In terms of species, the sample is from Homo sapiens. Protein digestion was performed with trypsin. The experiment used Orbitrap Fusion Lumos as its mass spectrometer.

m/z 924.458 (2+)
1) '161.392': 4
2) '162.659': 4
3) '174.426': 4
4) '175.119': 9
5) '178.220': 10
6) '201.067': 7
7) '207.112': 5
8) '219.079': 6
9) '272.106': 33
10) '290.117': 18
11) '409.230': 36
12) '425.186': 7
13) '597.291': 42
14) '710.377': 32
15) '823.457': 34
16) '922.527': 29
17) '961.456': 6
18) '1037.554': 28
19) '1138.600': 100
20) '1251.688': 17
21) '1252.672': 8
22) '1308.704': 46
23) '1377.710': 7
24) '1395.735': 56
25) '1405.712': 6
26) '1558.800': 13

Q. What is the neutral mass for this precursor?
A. Using (m/z − 1.00728) × 2, the mass is 1846.901 Da.

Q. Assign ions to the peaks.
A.
- y1, 175.119
- y3, 409.230
- y5, 597.291
- y6, 710.377
- y7, 823.457
- y8, 922.527
- y9, 1037.554
- y10, 1138.600
- y11, 1251.688
- y12, 1308.704
- y13, 1395.735
- y14, 1558.800
- b2, 219.079
- b3, 290.117
- b2-H2O, 201.067
- b3-H2O, 272.106

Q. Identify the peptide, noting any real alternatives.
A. MSAYSGITDVIIGMPHR
Est. probability: 0.99
Alternatives: none

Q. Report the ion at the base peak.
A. m/z 1138.600 is assigned as y10, that is, the last 10 residues (TDVIIGMPHR), charge 1+.

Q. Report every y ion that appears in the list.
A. y1, y3, y5, y6, y7, y8, y9, y10, y11, y12, y13 and y14.